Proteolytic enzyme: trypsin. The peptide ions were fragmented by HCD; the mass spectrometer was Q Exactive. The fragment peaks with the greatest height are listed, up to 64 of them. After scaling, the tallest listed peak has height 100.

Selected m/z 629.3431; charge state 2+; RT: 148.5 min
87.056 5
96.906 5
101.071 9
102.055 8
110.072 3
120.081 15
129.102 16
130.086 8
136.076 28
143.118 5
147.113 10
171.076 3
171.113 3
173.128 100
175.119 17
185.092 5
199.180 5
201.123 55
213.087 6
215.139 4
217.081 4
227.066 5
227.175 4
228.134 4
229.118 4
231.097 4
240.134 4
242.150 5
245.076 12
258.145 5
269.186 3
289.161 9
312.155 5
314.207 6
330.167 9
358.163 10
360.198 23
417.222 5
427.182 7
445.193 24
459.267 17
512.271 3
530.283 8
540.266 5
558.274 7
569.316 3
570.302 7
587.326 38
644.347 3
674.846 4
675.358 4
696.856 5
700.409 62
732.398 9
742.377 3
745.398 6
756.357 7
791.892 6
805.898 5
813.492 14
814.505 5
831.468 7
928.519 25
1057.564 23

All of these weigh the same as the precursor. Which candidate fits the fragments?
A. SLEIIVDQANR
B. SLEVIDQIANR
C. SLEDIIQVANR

C, namely SLEDIIQVANR. Match counts for b and y ions: 7 for A, 7 for B and 13 for C.

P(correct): 0.99
Ion assignments: 87.06: immonium N, 101.07: immonium Q, 102.06: immonium E, 143.12: internal VA-CO, 171.11: internal VA, 173.13: a2, 175.12: y1, 199.18: internal II-CO, 201.12: b2, 217.08: internal ED-CO, 227.07: internal ED-H2O, 227.18: internal II, 228.13: internal QV, 229.12: internal DI, 242.15: internal IQ, 245.08: internal ED, 289.16: y2, 312.16: b3-H2O, 330.17: b3, 358.16: internal LED, 360.20: y3, 427.18: b4-H2O, 445.19: b4, 459.27: y4, 530.28: a5, 540.27: b5-H2O, 558.27: b5, 570.30: y5-NH3, 587.33: y5, 700.41: y6, 813.49: y7, 928.52: y8, 1057.56: y9